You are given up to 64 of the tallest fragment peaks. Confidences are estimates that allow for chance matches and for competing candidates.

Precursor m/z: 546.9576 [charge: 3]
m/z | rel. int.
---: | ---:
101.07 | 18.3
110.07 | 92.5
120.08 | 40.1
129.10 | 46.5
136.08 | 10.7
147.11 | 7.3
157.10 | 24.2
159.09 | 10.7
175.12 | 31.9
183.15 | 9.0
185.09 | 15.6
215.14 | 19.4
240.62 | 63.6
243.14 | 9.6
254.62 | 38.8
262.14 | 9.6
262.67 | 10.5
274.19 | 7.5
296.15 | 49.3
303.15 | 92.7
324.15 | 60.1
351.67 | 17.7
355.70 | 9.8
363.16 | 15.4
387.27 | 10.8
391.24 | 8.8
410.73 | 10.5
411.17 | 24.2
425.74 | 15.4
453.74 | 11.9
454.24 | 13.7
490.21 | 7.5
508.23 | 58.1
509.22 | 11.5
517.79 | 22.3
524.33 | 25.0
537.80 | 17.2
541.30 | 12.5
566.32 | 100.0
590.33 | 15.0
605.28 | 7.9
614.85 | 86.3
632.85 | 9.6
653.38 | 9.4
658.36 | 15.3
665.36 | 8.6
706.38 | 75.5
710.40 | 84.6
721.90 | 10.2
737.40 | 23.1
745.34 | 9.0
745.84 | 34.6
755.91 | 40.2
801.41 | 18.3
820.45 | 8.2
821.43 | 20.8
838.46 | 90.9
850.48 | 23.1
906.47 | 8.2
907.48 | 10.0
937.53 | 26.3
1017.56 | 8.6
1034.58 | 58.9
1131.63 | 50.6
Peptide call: HWSPPPVQGEHLVR
Certainty: 99%
Other possibilities: none
Modified residues: none
Precursor error: +5.1 ppm
Intensity explained: 66%
Backbone bonds with an ion: 12 of 13
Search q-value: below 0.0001
Source protein: TonB family protein (DVU_3102, Q726K5)
Location: 122-135
Precursor neutral mass: 1637.851 Da
Fragment annotation: 175.12 [y1] | 274.19 [y2] | 387.27 [y3] | 524.33 [y4] | 262.67 [y4²⁺] | 653.38 [y5] | 710.40 [y6] | 355.70 [y6²⁺] | 838.46 [y7] | 937.53 [y8] | 1034.58 [y9] | 517.79 [y9²⁺] | 1131.63 [y10] | 566.32 [y10²⁺] | 614.85 [y11²⁺] | 658.36 [y12²⁺] | 324.15 [b2] | 508.23 [b4] | 254.62 [b4²⁺] | 605.28 [b5] | 303.15 [b5²⁺] | 351.67 [b6²⁺] | 801.41 [b7] | 820.45 [y7-H2O] | 821.43 [y7-NH3] | 410.73 [y7-H2O²⁺] | 296.15 [a2] | 157.10 [int(SP-CO)] | 185.09 [int(SP)] | 391.24 [int(PPPV)] | 101.07 [Q immonium] | 110.07 [H immonium] | 159.09 [W immonium]

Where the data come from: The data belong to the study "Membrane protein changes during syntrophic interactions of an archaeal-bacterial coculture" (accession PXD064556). The study covers Nitratidesulfovibrio vulgaris str. Hildenborough and Methanococcus maripaludis S2. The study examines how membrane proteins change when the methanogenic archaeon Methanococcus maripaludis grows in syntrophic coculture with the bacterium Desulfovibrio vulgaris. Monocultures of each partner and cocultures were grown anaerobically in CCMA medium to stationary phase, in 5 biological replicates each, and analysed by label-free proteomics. Recorded for this sample: material: whole cells; medium: CCMA medium, anaerobic, 37 °C; time: stationary phase. Digested with trypsin. MS/MS on Orbitrap Exploris 480, fragmentation by HCD.